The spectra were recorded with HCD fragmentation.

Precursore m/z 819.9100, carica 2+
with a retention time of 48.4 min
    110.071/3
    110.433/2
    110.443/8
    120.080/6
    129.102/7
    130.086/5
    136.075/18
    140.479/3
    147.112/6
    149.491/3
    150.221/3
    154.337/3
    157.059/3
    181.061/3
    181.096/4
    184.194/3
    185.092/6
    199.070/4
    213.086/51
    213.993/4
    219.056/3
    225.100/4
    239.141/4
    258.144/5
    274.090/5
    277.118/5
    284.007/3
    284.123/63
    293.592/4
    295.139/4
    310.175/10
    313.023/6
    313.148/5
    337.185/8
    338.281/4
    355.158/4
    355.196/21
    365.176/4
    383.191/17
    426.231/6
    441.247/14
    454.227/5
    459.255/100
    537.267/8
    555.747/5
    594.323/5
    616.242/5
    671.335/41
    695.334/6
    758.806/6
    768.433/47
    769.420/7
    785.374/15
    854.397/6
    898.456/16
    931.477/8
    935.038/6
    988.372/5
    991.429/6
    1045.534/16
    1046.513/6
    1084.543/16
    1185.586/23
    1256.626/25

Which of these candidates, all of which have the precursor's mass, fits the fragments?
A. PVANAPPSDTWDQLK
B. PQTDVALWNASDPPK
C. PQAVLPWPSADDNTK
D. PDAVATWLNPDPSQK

The answer is D.

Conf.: confident
Peak assignments: 147.112 [y1]; 459.255 [y4]; 671.335 [y6]; 785.374 [y7]; 898.456 [y8]; 1084.543 [y9]; 1185.586 [y10]; 1256.626 [y11]; 213.086 [b2]; 284.123 [b3]; 383.191 [b4]; 454.227 [b5]; 129.102 [y1-H2O]; 130.086 [y1-NH3]; 258.144 [y2-NH3]; 441.247 [y4-H2O]; 365.176 [b4-H2O]; 537.267 [b6-H2O]; 185.092 [a2]; 355.196 [a4]; 426.231 [a5]; 295.139 [PSQ-H2O internal]; 313.148 [PSQ internal]